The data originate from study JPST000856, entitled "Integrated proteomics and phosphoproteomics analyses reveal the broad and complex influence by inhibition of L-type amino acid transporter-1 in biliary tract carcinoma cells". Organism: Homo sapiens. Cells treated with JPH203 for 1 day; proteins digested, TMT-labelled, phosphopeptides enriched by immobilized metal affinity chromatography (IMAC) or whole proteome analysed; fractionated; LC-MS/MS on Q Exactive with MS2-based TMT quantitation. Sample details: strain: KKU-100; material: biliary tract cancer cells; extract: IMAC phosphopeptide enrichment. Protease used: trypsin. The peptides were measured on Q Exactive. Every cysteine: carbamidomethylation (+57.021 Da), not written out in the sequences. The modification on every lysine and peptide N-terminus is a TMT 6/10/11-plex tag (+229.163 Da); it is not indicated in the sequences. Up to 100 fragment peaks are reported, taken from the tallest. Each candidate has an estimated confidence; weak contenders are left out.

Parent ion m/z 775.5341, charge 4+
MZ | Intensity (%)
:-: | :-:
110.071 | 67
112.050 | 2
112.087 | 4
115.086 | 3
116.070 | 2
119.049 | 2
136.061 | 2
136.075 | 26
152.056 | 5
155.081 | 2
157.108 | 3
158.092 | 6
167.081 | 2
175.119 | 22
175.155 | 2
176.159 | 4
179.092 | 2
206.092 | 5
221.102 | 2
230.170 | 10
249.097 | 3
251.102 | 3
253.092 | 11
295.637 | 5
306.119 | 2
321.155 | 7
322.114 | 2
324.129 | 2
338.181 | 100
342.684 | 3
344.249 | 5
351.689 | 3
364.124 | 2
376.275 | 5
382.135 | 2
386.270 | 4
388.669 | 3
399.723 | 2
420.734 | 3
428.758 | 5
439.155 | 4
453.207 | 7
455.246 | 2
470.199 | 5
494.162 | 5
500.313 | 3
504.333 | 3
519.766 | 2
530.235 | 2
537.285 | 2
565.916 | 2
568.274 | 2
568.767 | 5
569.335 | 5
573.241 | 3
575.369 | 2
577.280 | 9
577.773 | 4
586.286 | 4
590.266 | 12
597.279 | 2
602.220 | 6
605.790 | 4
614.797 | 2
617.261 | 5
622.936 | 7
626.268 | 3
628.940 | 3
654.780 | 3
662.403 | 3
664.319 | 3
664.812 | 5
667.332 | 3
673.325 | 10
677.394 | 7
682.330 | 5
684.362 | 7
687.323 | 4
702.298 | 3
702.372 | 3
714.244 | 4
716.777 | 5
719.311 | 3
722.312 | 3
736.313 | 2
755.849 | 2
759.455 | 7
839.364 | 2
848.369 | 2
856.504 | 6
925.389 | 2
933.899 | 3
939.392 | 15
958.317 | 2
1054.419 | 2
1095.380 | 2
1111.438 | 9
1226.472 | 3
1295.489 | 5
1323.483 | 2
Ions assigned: y1 at 175.119, y2 at 338.181, y3 at 453.207, y4 at 590.266, y4++ at 295.637, y5 at 719.311, y6++ at 388.669, y7 at 939.392, y7++ at 470.199, y8 at 1054.419, y9 at 1111.438, y10 at 1226.472, b1 at 386.270, b2 at 500.313, y1-H2O at 157.108, y1-NH3 at 158.092, y2-NH3 at 321.155, y4-NH3 at 573.241, y11-H3PO4 at 1295.489, y12-H3PO4++ at 716.777, b3-H3PO4 at 569.335, b4-H3PO4 at 684.362, b4-H3PO4++ at 342.684, b5-H3PO4++ at 420.734, b8-H3PO4++ at 626.268, b9-H3PO4++ at 654.780, b10-H3PO4++ at 736.313, int HD at 253.092, int GEH-H2O at 306.119, int GEH at 324.129, int EHD-H2O at 364.124, int EHD at 382.135, int GEHD at 439.155, Imm-H at 110.071, Imm-R-NH3 at 112.087, Imm-Y at 136.075, intact tag at 230.170
Possible peptides:
* RNS[Phospho]DRS[Phospho]EDGYHS[Phospho]DGDYGEHDYR [55%]
* RNS[Phospho]DRSEDGY[Phospho]HS[Phospho]DGDYGEHDYR [30%]
* RNSDRS[Phospho]EDGY[Phospho]HS[Phospho]DGDYGEHDYR [10%]